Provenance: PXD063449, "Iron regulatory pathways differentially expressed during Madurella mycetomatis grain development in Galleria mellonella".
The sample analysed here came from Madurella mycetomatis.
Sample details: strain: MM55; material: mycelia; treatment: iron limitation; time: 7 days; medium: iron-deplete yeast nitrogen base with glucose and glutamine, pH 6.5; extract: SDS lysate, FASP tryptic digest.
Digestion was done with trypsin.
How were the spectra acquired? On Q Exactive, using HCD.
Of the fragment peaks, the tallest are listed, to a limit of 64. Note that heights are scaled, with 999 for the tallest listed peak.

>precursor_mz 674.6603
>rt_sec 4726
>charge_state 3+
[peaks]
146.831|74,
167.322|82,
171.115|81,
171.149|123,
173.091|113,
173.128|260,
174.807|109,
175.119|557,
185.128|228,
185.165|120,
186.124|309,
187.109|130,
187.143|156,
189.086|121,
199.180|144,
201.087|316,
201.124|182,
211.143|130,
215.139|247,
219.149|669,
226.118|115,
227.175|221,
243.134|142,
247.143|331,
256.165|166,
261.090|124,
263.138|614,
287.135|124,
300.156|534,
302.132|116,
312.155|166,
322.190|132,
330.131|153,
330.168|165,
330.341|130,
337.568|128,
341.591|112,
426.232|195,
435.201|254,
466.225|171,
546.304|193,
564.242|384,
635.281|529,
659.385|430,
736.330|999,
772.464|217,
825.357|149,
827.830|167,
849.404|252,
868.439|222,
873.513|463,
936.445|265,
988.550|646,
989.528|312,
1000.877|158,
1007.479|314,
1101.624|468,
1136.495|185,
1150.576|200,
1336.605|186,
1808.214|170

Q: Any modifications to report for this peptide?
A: None to report.

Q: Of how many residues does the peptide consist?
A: The peptide has 19 residues.

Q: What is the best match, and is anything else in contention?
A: AALTSIEEAEASLTAEMER (confidence 0.99)

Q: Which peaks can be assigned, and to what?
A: 736.330 -> y(6), 175.119 -> y(1), 635.281 -> y(5), 564.242 -> y(4), 1007.479 -> y(9), 936.445 -> y(8), 435.201 -> y(3), 849.404 -> y(7), 868.439 -> b(9)-H2O, 426.232 -> b(5)-H2O, 1336.605 -> y(12), 256.165 -> b(3), 312.155 -> internal-SIE-H2O, 330.168 -> internal-SIE, 330.131 -> internal-EEA, 287.135 -> y(2)-NH3, 302.132 -> internal-TAE
Apparently also in the isolation window: FVIDTLINGLSR (2+, m/z 674.38): 247.143 -> b(2), 659.385 -> y(6), 772.464 -> y(7), 873.513 -> y(8), 1101.624 -> y(10)